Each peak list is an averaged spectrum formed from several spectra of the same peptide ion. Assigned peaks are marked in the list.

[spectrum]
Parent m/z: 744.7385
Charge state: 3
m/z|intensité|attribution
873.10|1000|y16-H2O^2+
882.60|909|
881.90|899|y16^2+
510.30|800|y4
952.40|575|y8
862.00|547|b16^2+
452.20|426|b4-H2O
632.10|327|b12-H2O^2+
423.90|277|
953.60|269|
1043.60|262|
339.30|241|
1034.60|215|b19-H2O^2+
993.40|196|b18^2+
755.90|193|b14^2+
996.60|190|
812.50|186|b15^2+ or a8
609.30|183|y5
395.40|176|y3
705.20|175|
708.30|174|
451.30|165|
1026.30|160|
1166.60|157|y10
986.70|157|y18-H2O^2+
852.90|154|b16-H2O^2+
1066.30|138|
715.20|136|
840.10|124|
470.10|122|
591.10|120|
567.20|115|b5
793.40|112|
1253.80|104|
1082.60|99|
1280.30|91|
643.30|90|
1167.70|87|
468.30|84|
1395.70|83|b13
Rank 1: ELNLPVSSILTLDDIVDFTK (secure, 99%)
Mods: none | Intensity explained: 61% | Protein: Orotate phosphoribosyltransferase (ura5, O94331)

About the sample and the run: Organism: Schizosaccharomyces pombe. The peptide ions were fragmented by CID. The fragment scans are low resolution (about ±0.5 m/z).